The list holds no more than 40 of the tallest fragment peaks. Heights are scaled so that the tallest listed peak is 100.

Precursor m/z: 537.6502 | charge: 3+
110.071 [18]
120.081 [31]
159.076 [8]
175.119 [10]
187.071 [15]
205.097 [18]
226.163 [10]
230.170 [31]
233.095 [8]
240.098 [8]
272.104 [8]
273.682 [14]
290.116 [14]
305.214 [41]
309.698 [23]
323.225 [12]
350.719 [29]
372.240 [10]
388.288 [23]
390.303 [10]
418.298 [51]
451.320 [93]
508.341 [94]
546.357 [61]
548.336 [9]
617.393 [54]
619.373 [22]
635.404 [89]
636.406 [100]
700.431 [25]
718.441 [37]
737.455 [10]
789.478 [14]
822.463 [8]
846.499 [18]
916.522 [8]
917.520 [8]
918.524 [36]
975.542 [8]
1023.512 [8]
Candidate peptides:
  [TMTpro]-LQATAGEQGK[TMTpro]	very high, 99%
Monoisotopic mass: 1609.9285 Da
Mass error: +0.2 ppm
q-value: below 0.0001
Protein match: Signal transducer and transcription activator 6 (Stat6, P52633)
Organism: Mus musculus
Observed mass: 1609.929 Da
Stretches of unproven order: none
Peak identities: 159.076 [GE-CO internal], 187.071 [GE internal], 226.163 [y1++], 305.214 [intact tag], 390.303 [a1], 418.298 [b1], 451.320 [y1], 508.341 [y2], 546.357 [b2], 617.393 [b3], 619.373 [y3-NH3], 636.406 [y3], 700.431 [b4-H2O], 718.441 [b4], 789.478 [b5], 822.463 [y5], 846.499 [b6], 975.542 [b7]

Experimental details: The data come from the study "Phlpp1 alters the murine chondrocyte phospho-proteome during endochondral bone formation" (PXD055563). Taxon: Mus musculus. Digestion of the proteins employed trypsin. Data were collected on Orbitrap Fusion Lumos.